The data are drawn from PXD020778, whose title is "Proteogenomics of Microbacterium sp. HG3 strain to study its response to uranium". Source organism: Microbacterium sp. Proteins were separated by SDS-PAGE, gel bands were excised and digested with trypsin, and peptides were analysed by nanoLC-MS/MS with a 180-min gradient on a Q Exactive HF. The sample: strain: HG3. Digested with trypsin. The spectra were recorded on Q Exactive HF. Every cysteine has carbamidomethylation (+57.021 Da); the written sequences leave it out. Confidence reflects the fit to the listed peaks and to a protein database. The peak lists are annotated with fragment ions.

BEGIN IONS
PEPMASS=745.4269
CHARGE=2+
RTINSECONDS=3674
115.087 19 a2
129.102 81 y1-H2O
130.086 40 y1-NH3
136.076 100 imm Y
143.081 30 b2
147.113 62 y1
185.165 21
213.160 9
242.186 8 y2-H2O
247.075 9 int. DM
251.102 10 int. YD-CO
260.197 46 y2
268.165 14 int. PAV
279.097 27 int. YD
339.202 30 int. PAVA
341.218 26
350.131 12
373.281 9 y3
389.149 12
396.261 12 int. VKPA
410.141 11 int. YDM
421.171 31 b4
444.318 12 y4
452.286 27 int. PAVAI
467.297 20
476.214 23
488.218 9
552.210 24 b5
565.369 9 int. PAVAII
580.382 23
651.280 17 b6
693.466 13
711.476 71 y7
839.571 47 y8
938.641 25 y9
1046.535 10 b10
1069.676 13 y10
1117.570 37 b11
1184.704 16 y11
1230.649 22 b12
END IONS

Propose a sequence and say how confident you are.
AAYDMVKPAVAIIK (0.99)

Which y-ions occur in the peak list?
y1, y2, y3, y4, y7, y8, y9, y10 and y11.